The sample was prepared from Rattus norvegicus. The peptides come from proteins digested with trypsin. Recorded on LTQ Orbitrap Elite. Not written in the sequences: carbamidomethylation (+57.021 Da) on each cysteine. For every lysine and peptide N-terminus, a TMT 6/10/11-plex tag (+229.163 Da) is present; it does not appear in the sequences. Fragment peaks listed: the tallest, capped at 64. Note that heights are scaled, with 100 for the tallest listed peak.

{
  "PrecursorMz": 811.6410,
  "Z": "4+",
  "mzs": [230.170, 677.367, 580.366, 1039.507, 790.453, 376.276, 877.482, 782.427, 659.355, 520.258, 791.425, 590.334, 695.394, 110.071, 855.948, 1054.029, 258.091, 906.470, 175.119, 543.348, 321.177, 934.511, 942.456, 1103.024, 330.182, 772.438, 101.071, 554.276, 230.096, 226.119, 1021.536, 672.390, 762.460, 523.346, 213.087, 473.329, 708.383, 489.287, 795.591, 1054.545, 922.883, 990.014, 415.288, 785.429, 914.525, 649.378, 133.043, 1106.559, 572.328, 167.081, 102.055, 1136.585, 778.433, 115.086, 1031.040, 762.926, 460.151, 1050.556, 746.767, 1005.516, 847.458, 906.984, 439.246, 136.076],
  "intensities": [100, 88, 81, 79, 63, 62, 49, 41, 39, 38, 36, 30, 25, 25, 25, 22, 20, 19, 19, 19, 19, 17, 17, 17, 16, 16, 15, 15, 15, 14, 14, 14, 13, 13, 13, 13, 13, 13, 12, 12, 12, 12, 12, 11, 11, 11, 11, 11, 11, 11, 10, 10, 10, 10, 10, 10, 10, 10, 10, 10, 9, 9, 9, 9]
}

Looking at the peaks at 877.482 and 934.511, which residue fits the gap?
Gap: 57.029 | Match: glycine (G) | Residue mass: 57.021

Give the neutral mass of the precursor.
It is 3242.535 Da, since (m/z − 1.00728) × 4 gives that value.

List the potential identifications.
ASTTSLSGSDS[+79.9663]ETEGKQPCSDGFK
How sure: 90%
Close rivals: ASTTSLSGS[+79.9663]DSETEGKQPCSDGFK - 5%
The fragments leave the site open.

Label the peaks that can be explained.
376.28	y(1)+
523.35	y(2)+
580.37	y(3)+
695.39	y(4)+
782.43	y(5)+
942.46	y(6)+
1039.51	y(7)+
520.26	y(7)++
791.43	y(10)++
855.95	y(11)++
906.47	y(12)++
489.29	b(3)+
590.33	b(4)+
677.37	b(5)+
790.45	b(6)+
877.48	b(7)+
934.51	b(8)+
1021.54	b(9)+
1103.02	b(17)++
572.33	b(4)-H2O+
659.36	b(5)-H2O+
772.44	b(6)-H2O+
1054.03	b(17)-H3PO4++
762.46	a(6)+
226.12	int QP
230.10	int PC-CO
258.09	int PC
415.29	int GK
460.15	int PCSD
543.35	int GKQ
672.39	int EGKQ
101.07	Q immonium
102.06	E immonium
133.04	C(cam) immonium
230.17	intact tag

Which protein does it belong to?
Cap-specific mRNA (nucleoside-2'-O-)-methyltransferase 1 (Cmtr1, Q5U2Z5), residues 44 to 67.

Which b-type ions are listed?
b3, b4, b5, b6, b7, b8, b9 and b17.

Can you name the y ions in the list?
y1, y2, y3, y4, y5, y6, y7, y10, y11 and y12.

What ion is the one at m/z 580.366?
Ion: y(3)+. m/z: 580.366. Corresponds to the last 3 residues (GFK), charge 1+.